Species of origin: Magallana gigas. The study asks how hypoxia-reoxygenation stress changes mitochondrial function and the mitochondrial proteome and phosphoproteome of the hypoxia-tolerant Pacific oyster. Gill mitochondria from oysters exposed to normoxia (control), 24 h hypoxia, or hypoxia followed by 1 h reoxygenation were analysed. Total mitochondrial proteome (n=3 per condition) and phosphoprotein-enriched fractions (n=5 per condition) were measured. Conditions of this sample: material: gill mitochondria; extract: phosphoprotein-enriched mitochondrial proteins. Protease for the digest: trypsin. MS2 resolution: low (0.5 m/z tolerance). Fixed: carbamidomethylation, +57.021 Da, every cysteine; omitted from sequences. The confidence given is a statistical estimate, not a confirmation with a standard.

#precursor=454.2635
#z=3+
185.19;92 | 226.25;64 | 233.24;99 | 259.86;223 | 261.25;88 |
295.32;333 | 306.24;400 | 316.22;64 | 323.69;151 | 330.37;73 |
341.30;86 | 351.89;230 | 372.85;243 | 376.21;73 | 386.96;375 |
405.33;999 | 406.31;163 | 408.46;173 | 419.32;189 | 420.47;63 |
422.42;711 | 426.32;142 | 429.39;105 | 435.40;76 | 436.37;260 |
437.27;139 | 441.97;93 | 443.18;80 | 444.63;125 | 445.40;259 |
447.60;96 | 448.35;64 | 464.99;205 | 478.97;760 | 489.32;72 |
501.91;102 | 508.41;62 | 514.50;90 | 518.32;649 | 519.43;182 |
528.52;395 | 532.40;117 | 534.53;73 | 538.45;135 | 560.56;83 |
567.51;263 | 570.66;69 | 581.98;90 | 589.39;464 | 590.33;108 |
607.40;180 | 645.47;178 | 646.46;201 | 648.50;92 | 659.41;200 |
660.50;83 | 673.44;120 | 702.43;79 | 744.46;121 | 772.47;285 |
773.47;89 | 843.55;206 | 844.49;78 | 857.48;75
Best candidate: VDHPPLLALVMR
ID confidence: 99%
Elemental formula: C62H105N17O15S | Monoisotopic mass: 1359.7697 Da | Cleavages seen: 6 of 11 | Measured neutral mass: 1359.769 Da | Order not fixed by the main ion series: V1-P5, M11-R12
Assigned peaks: 405.33 y3, 478.97 b9 2+, 422.42 b8 2+, 518.32 y4, 589.39 y5, 306.24 y2, 528.52 b10 2+, 386.96 b7 2+, 295.32 y5 2+, 772.47 b7, 351.89 y6 2+, 259.86 y4 2+, 843.55 b8, 659.41 b6, 519.43 y4 M+1, 408.46 y7 2+, 406.31 y3 M+1, 590.33 y5 M+1, 773.47 b7 M+1, 660.50 b6 M+1, 702.43 y6, 844.49 b8 M+1, 330.37 b6 2+